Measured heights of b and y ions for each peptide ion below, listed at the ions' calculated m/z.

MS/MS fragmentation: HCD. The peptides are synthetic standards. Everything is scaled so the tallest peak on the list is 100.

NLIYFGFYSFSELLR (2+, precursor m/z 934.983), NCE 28
{175.119, 24.0} y1;
{228.134, 99.8} b2;
{288.203, 5.7} y2;
{341.218, 100.0} b3;
{504.282, 21.4} b4;
{764.430, 15.3} y6;
{851.462, 34.2} y7;
{1014.525, 47.4} y8;
{1161.594, 10.4} y9;
{1218.615, 100.0} y10;
{1365.684, 67.9} y11;
{1528.747, 81.1} y12;
{1641.831, 7.3} y13

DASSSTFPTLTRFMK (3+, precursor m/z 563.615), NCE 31
{147.113, 12.5} y1;
{187.071, 50.4} b2;
{274.103, 8.2} b3;
{497.281, 68.8} y8++;
{570.815, 26.4} y9++;
{581.323, 1.9} y4;
{621.339, 19.6} y10++;
{664.855, 33.3} y11++;
{682.370, 12.3} y5;
{708.371, 29.2} y12++;
{751.887, 66.2} y13++;
{795.455, 8.2} y6;
{896.502, 11.4} y7;
{993.555, 100.0} y8;
{1140.623, 8.3} y9

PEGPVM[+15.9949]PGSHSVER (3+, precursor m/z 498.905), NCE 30
{175.119, 12.3} y1;
{227.103, 50.9} b2;
{284.124, 15.0} b3;
{304.162, 3.3} y2;
{314.164, 5.4} y5++;
{381.177, 2.3} b4;
{386.191, 3.0} y7++;
{403.230, 3.6} y3;
{434.717, 34.4} y8++;
{480.245, 26.7} b5;
{490.262, 22.0} y4;
{503.227, 3.9} b10++;
{508.235, 26.3} y9++;
{557.769, 2.9} y10++;
{606.296, 19.0} y11++;
{627.321, 15.4} y5;
{634.806, 77.9} y12++;
{699.328, 20.1} y13++;
{714.353, 8.9} y6;
{771.374, 8.7} y7;
{868.427, 100.0} y8;
{1015.463, 8.6} y9;
{1114.531, 2.4} y10

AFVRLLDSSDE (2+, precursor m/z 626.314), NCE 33
{148.060, 100.0} y1;
{219.113, 33.0} b2;
{263.087, 97.0} y2;
{294.187, 7.8} b5++;
{318.181, 3.7} b3;
{350.119, 15.4} y3;
{350.729, 1.2} b6++;
{408.242, 5.8} b7++;
{437.151, 6.1} y4;
{451.758, 2.4} b8++;
{474.282, 27.9} b4;
{552.178, 3.7} y5;
{587.366, 21.9} b5;
{700.450, 68.9} b6;
{778.346, 0.8} y7;
{815.477, 96.9} b7;
{902.509, 29.4} b8;
{934.448, 12.0} y8;
{989.541, 38.4} b9;
{1033.516, 23.3} y9;
{1104.568, 58.8} b10;
{1180.584, 1.9} y10

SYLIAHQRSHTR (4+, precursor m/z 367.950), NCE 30
{175.119, 6.5} y1;
{251.103, 3.8} b2;
{276.167, 1.4} y2;
{307.830, 9.9} y7+++;
{328.683, 1.4} y5++;
{331.509, 6.8} y8+++;
{369.204, 6.5} y9+++;
{392.712, 10.8} y6++;
{406.899, 3.7} y10+++;
{413.226, 1.8} y3;
{461.242, 20.3} y7++;
{496.760, 100.0} y8++;
{500.258, 3.2} y4;
{553.302, 51.3} y9++;
{609.844, 8.4} y10++

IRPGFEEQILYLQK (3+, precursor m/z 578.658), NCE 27
{147.113, 9.3} y1;
{270.192, 45.6} b2;
{275.171, 13.2} y2;
{286.171, 1.8} b5++;
{332.705, 6.4} y5++;
{350.692, 10.7} b6++;
{388.255, 23.8} y3;
{389.247, 7.4} y6++;
{415.214, 26.6} b7++;
{424.267, 2.1} b4;
{453.276, 1.9} y7++;
{479.243, 50.5} b8++;
{517.798, 1.0} y8++;
{535.785, 29.1} b9++;
{551.319, 63.5} y4;
{571.335, 21.3} b5;
{592.327, 9.3} b10++;
{664.403, 100.0} y5;
{673.859, 4.8} b11++;
{700.378, 36.5} b6;
{730.401, 1.0} b12++;
{732.890, 13.3} y12++;
{777.487, 50.0} y6;
{794.430, 0.5} b13++;
{810.941, 0.8} y13++;
{829.420, 25.7} b7;
{905.545, 14.1} y7;
{957.479, 48.2} b8;
{1034.588, 4.1} y8;
{1070.563, 13.4} b9;
{1163.631, 0.7} y9;
{1183.647, 2.7} b10;
{1346.710, 1.1} b11;
{1367.721, 0.4} y11

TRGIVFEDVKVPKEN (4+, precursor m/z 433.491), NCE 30
{133.061, 15.1} y1;
{244.129, 3.2} y4++;
{258.156, 4.5} b2;
{262.103, 2.9} y2;
{315.178, 17.2} b3;
{357.711, 6.1} y6++;
{390.198, 6.9} y3;
{407.245, 6.6} y7++;
{428.262, 100.0} b4;
{464.759, 12.1} y8++;
{487.251, 56.0} y4;
{527.330, 35.8} b5;
{529.280, 17.3} y9++;
{586.320, 18.9} y5;
{602.814, 42.3} y10++;
{652.348, 6.0} y11++;
{674.398, 5.9} b6;
{714.414, 14.7} y6;
{813.483, 4.5} y7;
{918.468, 2.2} b8;
{928.510, 8.3} y8;
{1057.552, 3.3} y9